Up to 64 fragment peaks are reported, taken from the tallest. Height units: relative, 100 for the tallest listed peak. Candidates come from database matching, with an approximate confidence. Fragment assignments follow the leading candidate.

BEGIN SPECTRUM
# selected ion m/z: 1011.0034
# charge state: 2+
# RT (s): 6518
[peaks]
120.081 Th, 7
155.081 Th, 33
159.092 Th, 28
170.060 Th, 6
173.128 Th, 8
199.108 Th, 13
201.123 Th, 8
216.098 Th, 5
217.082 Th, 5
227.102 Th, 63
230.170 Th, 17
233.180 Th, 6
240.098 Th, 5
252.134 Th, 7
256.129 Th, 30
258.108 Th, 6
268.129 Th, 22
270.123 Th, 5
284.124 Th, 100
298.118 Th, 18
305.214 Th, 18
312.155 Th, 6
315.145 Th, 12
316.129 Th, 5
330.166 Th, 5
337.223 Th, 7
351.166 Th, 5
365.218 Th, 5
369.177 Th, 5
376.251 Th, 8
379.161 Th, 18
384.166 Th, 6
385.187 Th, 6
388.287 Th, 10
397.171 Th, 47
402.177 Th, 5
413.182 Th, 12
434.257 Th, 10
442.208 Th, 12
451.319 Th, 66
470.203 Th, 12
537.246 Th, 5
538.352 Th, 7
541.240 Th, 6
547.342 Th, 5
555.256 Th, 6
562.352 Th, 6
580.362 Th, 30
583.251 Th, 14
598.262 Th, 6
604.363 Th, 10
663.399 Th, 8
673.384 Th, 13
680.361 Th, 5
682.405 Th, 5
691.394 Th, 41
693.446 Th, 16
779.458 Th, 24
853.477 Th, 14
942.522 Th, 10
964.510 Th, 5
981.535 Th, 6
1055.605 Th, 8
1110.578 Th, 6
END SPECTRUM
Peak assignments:
| m/z | ion |
|---|---|
| 159.09 | imm W |
| 268.13 | b3+ |
| 284.12 | GPE internal |
| 305.21 | whole tag |
| 312.16 | SLE-H2O internal |
| 330.17 | SLE internal |
| 369.18 | a4+ |
| 379.16 | b4-H2O+ |
| 384.17 | WQS-H2O internal |
| 397.17 | b4+ |
| 402.18 | WQS internal |
| 413.18 | PEW internal |
| 451.32 | y1+ |
| 470.20 | GPEW internal |
| 541.24 | PEWQ internal |
| 555.26 | a5+ |
| 562.35 | y2-H2O+ |
| 580.36 | y2+ |
| 583.25 | b5+ |
| 693.45 | y3+ |
| 853.48 | y4+ |
| 964.51 | y5-NH3+ |
| 981.54 | y5+ |
| 1110.58 | y6+ |
Candidates, best first:
1. (+42.01)-AGPEWQSLEQC(+57.02)LEK(+304.21), 0.99
Theoretical neutral mass: 2019.9896 Da
Mass error: +1.3 ppm
Matched intensity: 50%
Backbone bonds with an ion: 9 of 13
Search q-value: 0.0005
From protein: Beta-ureidopropionase (Upb1, Q03248)
Residues: 2-15
Residues the ladder does not order: A1-P3, Q6-L8

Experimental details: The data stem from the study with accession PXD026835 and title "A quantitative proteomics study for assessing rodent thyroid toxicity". Sample organism: Rattus norvegicus. Sample details: strain: Wistar (RjHan:WI), male; material: liver; fraction: 2. Proteins were digested with trypsin. Setup: Q Exactive HF, HCD.